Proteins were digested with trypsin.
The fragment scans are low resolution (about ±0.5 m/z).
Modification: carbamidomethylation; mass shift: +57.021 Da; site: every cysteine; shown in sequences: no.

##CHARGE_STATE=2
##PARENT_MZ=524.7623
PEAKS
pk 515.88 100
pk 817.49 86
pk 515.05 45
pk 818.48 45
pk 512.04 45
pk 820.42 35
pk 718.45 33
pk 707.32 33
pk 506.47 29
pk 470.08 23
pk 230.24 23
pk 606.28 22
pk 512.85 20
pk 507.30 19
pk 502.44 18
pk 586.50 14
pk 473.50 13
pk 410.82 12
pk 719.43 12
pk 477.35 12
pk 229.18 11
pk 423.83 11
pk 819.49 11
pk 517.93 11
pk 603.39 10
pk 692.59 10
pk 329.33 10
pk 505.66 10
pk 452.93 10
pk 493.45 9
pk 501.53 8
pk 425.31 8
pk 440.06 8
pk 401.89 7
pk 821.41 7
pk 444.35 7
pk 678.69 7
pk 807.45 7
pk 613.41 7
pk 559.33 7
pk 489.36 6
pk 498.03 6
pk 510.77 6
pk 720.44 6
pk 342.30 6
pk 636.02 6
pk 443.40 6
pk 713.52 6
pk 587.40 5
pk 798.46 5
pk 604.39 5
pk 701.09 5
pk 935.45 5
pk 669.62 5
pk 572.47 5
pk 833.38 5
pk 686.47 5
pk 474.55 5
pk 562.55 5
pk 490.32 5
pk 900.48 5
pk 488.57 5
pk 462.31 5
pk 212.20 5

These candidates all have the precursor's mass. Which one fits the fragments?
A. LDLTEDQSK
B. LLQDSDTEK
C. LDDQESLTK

It's A: LDLTEDQSK. The number of matched b and y ions is 10 for A, 2 for B and 4 for C.

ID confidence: near certain, 98%
Assignments: y4 477.35, y5 606.28, y6 707.32, y7 820.42, y7^2 410.82, y8 935.45, b2 229.18, b3 342.30, b4 443.40, y4-18^2 230.24, b4-18 425.31, b7-17 798.46, prec-18^2 515.88, y7+i 821.41